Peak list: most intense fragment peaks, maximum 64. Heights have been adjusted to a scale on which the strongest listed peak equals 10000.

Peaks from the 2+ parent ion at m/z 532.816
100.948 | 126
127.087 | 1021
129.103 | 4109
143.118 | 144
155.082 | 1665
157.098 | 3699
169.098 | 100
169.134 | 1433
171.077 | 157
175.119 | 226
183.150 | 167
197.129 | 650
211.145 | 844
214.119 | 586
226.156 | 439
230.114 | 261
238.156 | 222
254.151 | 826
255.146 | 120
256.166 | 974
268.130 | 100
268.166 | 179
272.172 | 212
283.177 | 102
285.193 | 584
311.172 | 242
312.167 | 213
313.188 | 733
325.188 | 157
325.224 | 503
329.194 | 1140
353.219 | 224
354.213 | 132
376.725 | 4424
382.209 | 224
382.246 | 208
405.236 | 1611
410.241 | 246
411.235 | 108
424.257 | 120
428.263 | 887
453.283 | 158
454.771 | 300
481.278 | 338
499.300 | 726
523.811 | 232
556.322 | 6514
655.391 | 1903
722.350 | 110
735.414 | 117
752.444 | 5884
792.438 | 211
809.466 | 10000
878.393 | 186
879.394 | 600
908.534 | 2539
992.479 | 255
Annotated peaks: 809.466 is y9+; 556.322 is y6+; 752.444 is y8+; 376.725 is y8++; 129.103 is a2+; 157.098 is b2+; 908.534 is y10+; 655.391 is y7+; 155.082 is internal GP; 405.236 is y9++; 169.134 is internal PV-CO; 329.194 is y3+; 127.087 is internal GP-CO; 256.166 is b3+; 428.263 is y4+; 254.151 is internal VGP; 313.188 is b4+; 499.300 is y5+; 197.129 is internal PV; 285.193 is a4+; 481.278 is internal PVGAVG; 454.771 is y10++; 410.241 is b5+; 311.172 is internal GPVG; 523.811 is precursor-H2O++; 175.119 is y1+; 353.219 is internal VVGP; 238.156 is b3-H2O+; 312.167 is y3-NH3+; 272.172 is y2+; 792.438 is y9-NH3+; 382.246 is a5+; 325.188 is internal PVGA; 424.257 is internal PVGAV; 255.146 is y2-NH3+; 735.414 is y8-NH3+; 411.235 is y4-NH3+
Proposed sequence: GVVGPVGAVGPR [0.99]
Molecular formula: C47H81N15O13
Monoisotopic mass: 1063.6138 Da
Explained intensity: 91%
Backbone bonds with an ion: 10 of 11
Measured neutral mass: 1063.617 Da
Specificity: one end was not made by the enzyme

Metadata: Sample conditions: organism: Panthera leo; material: bone; setting: modern museum specimen; extract: ammonium bicarbonate extraction, trypsin digestion. Digestion of the proteins employed trypsin. Instrument = Orbitrap Exploris 480; fragmentation = HCD.